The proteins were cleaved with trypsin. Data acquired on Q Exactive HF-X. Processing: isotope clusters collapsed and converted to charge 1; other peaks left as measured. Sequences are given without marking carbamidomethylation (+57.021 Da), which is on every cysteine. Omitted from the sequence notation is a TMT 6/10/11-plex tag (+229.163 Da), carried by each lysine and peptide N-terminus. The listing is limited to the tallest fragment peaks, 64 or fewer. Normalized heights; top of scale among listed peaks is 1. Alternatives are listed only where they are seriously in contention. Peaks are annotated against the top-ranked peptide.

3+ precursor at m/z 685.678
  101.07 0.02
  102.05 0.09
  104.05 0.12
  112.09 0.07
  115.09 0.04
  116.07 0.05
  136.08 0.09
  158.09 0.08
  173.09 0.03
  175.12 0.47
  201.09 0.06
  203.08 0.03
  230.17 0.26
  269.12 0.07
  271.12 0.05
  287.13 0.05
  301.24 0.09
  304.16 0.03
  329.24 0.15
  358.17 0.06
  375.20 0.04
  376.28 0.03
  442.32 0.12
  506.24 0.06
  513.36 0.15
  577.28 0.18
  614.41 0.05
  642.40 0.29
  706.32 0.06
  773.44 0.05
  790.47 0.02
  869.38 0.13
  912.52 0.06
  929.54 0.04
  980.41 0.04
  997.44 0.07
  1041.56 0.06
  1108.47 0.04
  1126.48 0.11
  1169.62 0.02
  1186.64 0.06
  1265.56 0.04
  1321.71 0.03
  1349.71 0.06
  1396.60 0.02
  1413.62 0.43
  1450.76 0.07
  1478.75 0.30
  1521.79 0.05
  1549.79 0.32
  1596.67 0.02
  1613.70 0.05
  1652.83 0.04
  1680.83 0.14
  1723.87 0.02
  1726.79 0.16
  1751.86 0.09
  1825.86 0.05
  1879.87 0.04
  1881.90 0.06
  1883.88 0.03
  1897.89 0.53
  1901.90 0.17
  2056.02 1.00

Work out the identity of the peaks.
175.12 y_1; 304.16 y_2; 375.20 y_3; 506.24 y_4; 577.28 y_5; 706.32 y_6; 869.38 y_7; 997.44 y_8; 1126.48 y_9; 1413.62 y_11; 1613.70 y_13; 1726.79 y_14; 329.24 b_1; 442.32 b_2; 513.36 b_3; 642.40 b_4; 773.44 b_5; 929.54 b_6; 1186.64 b_8; 1349.71 b_9; 1478.75 b_10; 1549.79 b_11; 1680.83 b_12; 1751.86 b_13; 158.09 y_1-NH3; 287.13 y_2-NH3; 358.17 y_3-NH3; 980.41 y_8-NH3; 1108.47 y_9-H2O; 1265.56 y_10-NH3; 1396.60 y_11-NH3; 1596.67 y_13-NH3; 912.52 b_6-NH3; 1041.56 b_7-NH3; 1169.62 b_8-NH3; 301.24 a_1; 614.41 a_4; 1321.71 a_9; 1450.76 a_10; 1521.79 a_11; 1652.83 a_12; 1723.87 a_13; 173.09 int(AE-CO); 201.09 int(AE); 203.08 int(AM); 101.07 immonium Q; 102.05 immonium E; 104.05 immonium M; 112.09 immonium R-NH3; 136.08 immonium Y; 230.17 tag ion

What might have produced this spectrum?
VLAEMREQYEAMAER 99%

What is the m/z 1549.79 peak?
Ion: b_11. m/z: 1549.79. Corresponds to the first 11 residues (VLAEMREQYEA), charge 1+.

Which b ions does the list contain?
b1, b2, b3, b4, b5, b6, b8, b9, b10, b11, b12 and b13.